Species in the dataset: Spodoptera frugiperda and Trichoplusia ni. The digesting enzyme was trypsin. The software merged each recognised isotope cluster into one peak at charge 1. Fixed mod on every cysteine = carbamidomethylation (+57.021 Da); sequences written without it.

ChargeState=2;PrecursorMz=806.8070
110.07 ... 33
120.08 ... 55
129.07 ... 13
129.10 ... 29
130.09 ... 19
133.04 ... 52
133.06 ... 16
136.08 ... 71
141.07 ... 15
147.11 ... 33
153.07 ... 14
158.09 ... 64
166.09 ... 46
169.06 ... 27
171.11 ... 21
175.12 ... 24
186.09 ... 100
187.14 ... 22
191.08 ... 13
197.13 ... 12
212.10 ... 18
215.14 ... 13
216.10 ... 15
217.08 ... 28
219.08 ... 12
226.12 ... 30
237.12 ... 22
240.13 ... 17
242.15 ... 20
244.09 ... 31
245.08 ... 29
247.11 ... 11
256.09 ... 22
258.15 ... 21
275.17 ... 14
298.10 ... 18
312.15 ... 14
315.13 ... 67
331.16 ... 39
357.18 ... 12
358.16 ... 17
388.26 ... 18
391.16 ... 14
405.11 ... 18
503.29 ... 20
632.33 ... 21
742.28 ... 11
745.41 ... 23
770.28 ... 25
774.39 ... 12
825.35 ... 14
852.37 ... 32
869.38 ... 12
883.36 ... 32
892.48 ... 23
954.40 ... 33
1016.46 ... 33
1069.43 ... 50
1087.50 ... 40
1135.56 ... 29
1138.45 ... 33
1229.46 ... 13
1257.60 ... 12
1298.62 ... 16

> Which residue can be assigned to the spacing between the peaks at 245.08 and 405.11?
Measured gap 160.03 versus residue mass 160.03: a match to cysteine (C) with carbamidomethylation.

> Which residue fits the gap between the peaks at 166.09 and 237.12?
They sit 71.03 apart, and that matches alanine (A) (residue mass 71.04).

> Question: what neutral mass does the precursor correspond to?
1611.599 Da, i.e. (m/z − 1.00728) × 2.

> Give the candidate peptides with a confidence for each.
1) DECLDHLADCM(+15.99)AF: 99%

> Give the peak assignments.
110.07 imm(H) | 120.08 imm(F) | 133.04 imm(C(cam)) | 166.09 y1 | 217.08 a2 | 237.12 y2 | 245.08 b2 | 405.11 b3 | 742.28 a6 | 770.28 b6 | 883.36 b7 | 954.40 b8 | 1069.43 b9 | 1229.46 b10